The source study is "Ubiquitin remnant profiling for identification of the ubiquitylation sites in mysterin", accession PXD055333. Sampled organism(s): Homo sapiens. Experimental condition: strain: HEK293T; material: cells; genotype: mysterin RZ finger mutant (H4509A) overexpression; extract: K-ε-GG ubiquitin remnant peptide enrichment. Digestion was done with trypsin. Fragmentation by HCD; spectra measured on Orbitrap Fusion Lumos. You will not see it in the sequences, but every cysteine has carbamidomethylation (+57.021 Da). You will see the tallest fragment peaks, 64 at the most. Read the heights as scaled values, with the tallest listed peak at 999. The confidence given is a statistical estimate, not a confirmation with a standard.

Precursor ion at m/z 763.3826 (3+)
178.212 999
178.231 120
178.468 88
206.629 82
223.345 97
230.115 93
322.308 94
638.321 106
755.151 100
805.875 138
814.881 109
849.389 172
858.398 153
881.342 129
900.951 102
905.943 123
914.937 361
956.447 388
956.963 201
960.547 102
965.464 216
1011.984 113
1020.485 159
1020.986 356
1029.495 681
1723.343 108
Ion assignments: 881.342 (b7), 814.881 (b13(2+)), 858.398 (b14(2+) +S), 914.937 (b15(2+) +L), 965.464 (b16(2+) +T), 1029.495 (b17(2+) +Q), 805.875 (b13-18(2+)), 849.389 (b14-18(2+)), 905.943 (b15-18(2+)), 1020.485 (b17-18(2+)), 1020.986 (b17-17(2+)), 230.115 (internal TQ)
First choice: TMDRFDDHK(gg)GPTISLTQIV
How sure: 0.90
Formula: C98H158N28O33S; Calculated monoisotopic mass: 2287.1267 Da; Mass error: -0.3 ppm; Matched intensity: 50%; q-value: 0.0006; Protein: V-type proton ATPase subunit S1 (ATP6AP1, Q15904); Organism: Homo sapiens; Precursor neutral mass: 2287.126 Da